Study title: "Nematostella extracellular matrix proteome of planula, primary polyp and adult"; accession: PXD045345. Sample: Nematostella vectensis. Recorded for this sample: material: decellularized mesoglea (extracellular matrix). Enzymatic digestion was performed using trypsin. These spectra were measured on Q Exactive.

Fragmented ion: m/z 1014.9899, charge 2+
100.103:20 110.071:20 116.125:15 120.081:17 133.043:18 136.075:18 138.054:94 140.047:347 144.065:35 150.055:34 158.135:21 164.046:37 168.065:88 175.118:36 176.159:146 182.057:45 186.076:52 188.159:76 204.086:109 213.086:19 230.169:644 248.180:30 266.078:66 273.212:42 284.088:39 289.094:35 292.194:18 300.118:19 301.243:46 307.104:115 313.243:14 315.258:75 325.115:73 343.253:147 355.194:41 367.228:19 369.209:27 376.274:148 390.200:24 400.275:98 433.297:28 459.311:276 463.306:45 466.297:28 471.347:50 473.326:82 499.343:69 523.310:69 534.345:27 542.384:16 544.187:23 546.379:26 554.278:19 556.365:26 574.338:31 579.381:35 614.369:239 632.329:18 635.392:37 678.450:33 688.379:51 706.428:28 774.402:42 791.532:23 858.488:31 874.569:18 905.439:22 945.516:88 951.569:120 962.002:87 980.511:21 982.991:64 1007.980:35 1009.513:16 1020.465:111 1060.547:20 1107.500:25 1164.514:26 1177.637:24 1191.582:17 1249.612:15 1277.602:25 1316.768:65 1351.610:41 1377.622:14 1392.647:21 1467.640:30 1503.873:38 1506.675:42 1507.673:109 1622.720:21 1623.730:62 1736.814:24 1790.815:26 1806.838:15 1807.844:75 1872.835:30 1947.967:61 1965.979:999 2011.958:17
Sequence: [+229.1629]-LGVDC[+57.0215]MDSGINDM[+15.9949]K[+229.1629]
Estimated probability: 0.99
Alternative assignments: none
Calculated mass: 2027.9732 Da; Order not fixed by the main ion series: N11-D12
What each peak is: tag ion 230.169, y2-CH4SO 459.311, b4 614.369, y1 376.274, b1 343.253, b7 1020.465, b2 400.275, y7-CH4SO 945.516, a1 315.258, y2 523.310, b3 499.343, p-CH4SO²⁺ 982.991, y4-CH4SO 688.379, a3 471.347, b5 774.402, b12 1506.675, y10-CH4SO 1351.610, y6-CH4SO 858.488, y3-CH4SO 574.338, b9 1164.514, b8 1107.500, b10 1277.602, b6 905.439, y13-CH4SO 1622.720, y8-CH4SO 1060.547, C(cam) immonium 133.043, y9-CH4SO 1191.582, y7 1009.513, a10 1249.612